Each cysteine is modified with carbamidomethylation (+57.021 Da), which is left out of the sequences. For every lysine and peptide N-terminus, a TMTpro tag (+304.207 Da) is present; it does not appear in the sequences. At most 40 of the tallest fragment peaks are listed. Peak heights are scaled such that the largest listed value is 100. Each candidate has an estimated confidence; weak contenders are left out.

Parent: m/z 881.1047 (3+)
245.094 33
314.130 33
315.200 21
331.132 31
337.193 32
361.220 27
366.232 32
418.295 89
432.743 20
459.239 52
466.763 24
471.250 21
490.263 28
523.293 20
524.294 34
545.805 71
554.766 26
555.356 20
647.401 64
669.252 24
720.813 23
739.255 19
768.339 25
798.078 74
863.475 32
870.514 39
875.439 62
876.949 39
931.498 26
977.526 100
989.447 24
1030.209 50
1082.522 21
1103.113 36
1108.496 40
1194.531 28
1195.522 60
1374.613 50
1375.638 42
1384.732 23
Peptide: LQTTDNLLPM[+15.9949]SPEEFDEVSR 0.90
Molecular formula: C107[13C]7H182N26[15N]2O41S; Theoretical neutral mass: 2640.2914 Da; Mass error: +0.3 ppm; Intensity explained: 33%; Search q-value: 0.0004; Source protein: Signal transducer and activator of transcription 1-alpha/beta (STAT1, P42224); Order not shown by the fragments: Q2-T3, T4-D5, L7-M10, S11-D16, V18-R20
Peak identities: y3 = 361.220; b1 = 418.295; y4 = 490.263; b3 = 647.401; b5 = 863.475; prec-NH3^3+ = 875.439; b6 = 977.526; y17-NH3^2+ = 989.447; y10 = 1194.531; y12-CH4SO = 1374.613

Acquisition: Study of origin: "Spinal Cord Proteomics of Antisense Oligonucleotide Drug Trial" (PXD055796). This sample is of Homo sapiens origin. The sample: run type: fraction series; material: spinal cord tissue; extract: high-pH reversed-phase peptide fraction; fraction: 55. enzyme=trypsin. Mass spectrometer: Orbitrap Astral. Fragmentation method: HCD.